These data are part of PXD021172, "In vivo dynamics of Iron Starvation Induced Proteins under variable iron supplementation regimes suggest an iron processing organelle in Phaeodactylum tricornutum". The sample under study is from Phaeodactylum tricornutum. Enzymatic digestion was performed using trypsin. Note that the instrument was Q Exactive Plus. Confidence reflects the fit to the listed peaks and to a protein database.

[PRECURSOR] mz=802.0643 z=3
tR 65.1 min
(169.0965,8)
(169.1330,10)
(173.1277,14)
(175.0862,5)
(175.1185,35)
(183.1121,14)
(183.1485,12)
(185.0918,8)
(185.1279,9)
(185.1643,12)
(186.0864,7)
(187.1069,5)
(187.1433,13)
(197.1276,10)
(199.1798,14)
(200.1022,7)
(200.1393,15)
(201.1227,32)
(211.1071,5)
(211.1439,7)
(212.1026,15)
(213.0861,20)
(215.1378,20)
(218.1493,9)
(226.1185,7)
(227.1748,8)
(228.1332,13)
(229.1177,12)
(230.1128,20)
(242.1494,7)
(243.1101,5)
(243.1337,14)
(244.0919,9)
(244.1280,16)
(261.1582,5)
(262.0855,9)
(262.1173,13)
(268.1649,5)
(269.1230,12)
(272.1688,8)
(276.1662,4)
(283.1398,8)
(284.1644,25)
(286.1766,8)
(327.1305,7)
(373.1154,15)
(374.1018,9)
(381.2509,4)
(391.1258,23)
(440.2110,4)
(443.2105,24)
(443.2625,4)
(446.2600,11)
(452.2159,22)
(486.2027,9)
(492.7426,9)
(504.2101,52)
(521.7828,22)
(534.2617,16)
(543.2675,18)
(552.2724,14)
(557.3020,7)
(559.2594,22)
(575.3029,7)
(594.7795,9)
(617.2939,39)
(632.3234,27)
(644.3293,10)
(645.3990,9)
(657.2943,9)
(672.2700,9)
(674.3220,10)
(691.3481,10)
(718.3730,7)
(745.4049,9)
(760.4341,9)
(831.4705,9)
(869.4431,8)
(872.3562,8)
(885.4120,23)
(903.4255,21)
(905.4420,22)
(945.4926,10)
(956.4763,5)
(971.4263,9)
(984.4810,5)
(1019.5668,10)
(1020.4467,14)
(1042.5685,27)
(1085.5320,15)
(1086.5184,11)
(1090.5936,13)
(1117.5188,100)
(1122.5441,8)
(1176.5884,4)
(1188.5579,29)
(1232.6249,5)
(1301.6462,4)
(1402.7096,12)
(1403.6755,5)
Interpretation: [Carbamidomethyl]-M[Oxidation]GELLGQTVTLAPDC[Carbamidomethyl]IGEEVAK (45%); or M[Oxidation]GE[Carbamidomethyl]LLGQTVTLAPDC[Carbamidomethyl]IGEEVAK (20%)
Too few site-determining ions to place the modification firmly.
Precursor neutral mass: 2403.171 Da
Assigned peaks (first sequence): int(AP) at 169.0965 | int(PD-CO) at 185.0918 | int(LA) at 185.1279 | int(GQ) at 186.0864 | int(TL-CO) at 187.1433 | int(TL-H2O) at 197.1276 | int(LL-CO) at 199.1798 | y2-H2O at 200.1393 | y2-NH3 at 201.1227 | int(EV-H2O) at 211.1071 | int(QT-H2O) at 212.1026 | int(PD) at 213.0861 | int(TL) at 215.1378 | y2 at 218.1493 | int(LL) at 227.1748 | int(EV) at 229.1177 | int(QT) at 230.1128 | int(EL) at 243.1337 | b2 at 262.0855 | int(TLA-H2O) at 268.1649 | int(TLA) at 286.1766 | b3-CH4SO at 327.1305 | b3-H2O at 373.1154 | b3 at 391.1258 | b4-CH4SO at 440.2110 | y4 at 446.2600 | b4-H2O at 486.2027 | b4 at 504.2101 | y5-H2O at 557.3020 | y10++ at 559.2594 | y5 at 575.3029 | y11++ at 594.7795 | b5 at 617.2939 | y6 at 632.3234 | b6 at 674.3220 | y7 at 745.4049 | b8-H2O at 885.4120 | b8 at 903.4255 | y8 at 905.4420 | b9-H2O at 984.4810 | y9 at 1020.4467 | b10-H2O at 1085.5320 | b10-NH3 at 1086.5184 | y10 at 1117.5188 | y11 at 1188.5579 | y12 at 1301.6462 | y13 at 1402.7096